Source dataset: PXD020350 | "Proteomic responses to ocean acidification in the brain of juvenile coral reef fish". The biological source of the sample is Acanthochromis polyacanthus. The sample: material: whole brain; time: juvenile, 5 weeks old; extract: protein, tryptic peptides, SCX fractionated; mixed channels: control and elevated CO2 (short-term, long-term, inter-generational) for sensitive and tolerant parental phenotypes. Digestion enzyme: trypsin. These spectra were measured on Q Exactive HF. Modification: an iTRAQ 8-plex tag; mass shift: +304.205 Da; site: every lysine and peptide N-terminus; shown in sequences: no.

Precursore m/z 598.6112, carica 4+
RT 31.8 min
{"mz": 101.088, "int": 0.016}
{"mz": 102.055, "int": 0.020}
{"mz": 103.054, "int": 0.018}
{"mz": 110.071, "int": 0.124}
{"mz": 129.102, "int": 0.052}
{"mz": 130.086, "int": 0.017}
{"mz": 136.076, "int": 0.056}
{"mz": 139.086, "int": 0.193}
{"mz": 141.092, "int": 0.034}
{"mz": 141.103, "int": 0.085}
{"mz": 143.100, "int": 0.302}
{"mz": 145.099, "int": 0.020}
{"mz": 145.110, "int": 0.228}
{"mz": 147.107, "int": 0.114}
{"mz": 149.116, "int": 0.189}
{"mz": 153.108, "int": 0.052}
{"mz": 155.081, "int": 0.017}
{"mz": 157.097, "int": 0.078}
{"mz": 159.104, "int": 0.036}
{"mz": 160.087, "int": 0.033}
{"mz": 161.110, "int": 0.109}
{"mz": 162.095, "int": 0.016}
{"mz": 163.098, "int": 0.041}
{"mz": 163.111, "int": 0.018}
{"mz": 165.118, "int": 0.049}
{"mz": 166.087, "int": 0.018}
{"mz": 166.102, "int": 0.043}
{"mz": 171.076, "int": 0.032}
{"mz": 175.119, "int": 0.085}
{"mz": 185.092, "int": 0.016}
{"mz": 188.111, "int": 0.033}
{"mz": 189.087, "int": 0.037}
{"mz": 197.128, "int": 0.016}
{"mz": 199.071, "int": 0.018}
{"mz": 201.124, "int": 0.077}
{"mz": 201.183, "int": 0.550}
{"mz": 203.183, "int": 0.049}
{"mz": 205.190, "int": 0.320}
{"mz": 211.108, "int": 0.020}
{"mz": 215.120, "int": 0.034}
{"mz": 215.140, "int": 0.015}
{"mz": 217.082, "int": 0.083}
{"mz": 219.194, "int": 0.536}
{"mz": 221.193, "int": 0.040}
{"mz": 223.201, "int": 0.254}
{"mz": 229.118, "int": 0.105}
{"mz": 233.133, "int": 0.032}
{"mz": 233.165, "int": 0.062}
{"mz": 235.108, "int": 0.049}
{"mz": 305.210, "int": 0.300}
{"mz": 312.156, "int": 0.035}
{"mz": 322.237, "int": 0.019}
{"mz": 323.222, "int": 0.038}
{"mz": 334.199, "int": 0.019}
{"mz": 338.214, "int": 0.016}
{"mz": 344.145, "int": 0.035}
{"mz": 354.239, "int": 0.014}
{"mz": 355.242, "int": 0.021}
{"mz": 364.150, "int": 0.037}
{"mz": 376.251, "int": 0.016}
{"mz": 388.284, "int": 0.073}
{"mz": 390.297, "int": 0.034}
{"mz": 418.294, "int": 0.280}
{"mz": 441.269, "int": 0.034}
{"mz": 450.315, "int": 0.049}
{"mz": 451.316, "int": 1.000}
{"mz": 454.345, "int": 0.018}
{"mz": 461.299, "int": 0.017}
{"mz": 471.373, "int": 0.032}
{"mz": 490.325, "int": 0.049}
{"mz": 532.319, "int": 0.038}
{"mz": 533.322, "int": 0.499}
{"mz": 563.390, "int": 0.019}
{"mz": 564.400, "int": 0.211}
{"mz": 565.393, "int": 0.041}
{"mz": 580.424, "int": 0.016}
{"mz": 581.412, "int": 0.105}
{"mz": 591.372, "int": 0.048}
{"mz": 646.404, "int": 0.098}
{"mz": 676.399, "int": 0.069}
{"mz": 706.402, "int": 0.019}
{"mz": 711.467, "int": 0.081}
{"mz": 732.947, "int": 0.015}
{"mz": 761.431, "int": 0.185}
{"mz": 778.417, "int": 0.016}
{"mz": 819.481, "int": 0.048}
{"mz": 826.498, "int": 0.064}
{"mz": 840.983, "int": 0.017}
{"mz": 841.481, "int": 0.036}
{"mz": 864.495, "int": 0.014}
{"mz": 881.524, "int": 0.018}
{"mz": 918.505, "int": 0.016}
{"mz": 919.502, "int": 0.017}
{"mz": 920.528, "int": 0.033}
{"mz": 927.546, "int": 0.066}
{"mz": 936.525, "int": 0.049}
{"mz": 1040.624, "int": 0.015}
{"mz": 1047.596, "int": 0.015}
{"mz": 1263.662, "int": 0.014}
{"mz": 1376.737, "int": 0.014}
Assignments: {"305.210": "whole tag", "344.145": "internal-DLD", "364.150": "internal-TDF", "390.297": "a1", "418.294": "b1", "451.316": "y1", "533.322": "b2", "564.400": "y2", "591.372": "internal-TGK", "646.404": "b3", "676.399": "b7^2+", "706.402": "internal-DTGK", "711.467": "y3", "732.947": "b8^2+", "761.431": "b4", "826.498": "y4", "840.983": "b10^2+", "919.502": "b6", "927.546": "y5", "1040.624": "y6"}
Ranking:
1. IDLDTGKITDFIK (99%)
Modifications: only the fixed ones
Elemental formula: C88[13C]21H183N24[15N]3O31
Share of listed intensity explained: 36%
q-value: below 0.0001
Protein: 40S ribosomal protein S4 (A0A3Q1EM41)
Location: 162-174
Protein's organism: Acanthochromis polyacanthus
Order not shown by the fragments: T5-G6